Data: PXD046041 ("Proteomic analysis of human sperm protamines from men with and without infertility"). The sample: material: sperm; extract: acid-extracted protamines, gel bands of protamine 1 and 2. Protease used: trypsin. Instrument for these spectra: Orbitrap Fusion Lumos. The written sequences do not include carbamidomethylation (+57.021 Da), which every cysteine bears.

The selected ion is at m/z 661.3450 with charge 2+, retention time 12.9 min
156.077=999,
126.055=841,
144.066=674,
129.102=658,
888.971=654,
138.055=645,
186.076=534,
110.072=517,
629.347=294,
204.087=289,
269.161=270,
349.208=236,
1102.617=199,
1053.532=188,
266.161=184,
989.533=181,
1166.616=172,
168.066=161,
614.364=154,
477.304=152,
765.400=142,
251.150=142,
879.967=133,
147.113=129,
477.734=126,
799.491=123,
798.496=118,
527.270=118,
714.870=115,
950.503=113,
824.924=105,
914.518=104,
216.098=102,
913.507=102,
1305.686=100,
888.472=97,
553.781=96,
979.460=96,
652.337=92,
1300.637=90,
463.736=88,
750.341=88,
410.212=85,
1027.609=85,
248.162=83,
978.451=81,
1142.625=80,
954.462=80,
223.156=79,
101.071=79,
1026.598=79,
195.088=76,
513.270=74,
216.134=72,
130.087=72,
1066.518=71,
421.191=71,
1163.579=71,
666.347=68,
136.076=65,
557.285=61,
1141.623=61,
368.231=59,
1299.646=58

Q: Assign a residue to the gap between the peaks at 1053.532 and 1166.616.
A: Gap of 113.084 observed, consistent with residue mass 113.084 for leucine or isoleucine (L/I).

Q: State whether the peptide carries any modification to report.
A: Yes, the following: oxidation on M7.

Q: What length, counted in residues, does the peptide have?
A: 11 residues.

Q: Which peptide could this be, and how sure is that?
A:
1. SKGHFHM(ox)IVIH	0.90
2. SKGHFH(ox)MIVIH	0.05

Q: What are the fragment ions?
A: 156.077 y1 | 110.072 imm(H) | 629.347 prec-CH4SO 2+ | 269.161 y2 | 1102.617 b10-CH4SO | 1053.532 b9 | 989.533 b9-CH4SO | 1166.616 b10 | 765.400 y6 | 251.150 y2-H2O | 477.734 b8 2+ | 527.270 b9 2+ | 553.781 y9 2+ | 652.337 prec-H2O 2+ | 410.212 b4 | 954.462 b8 | 216.134 b2 | 421.191 b7 2+ | 557.285 b5 | 368.231 y3

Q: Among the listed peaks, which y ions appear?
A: y1, y2, y3, y6 and y9.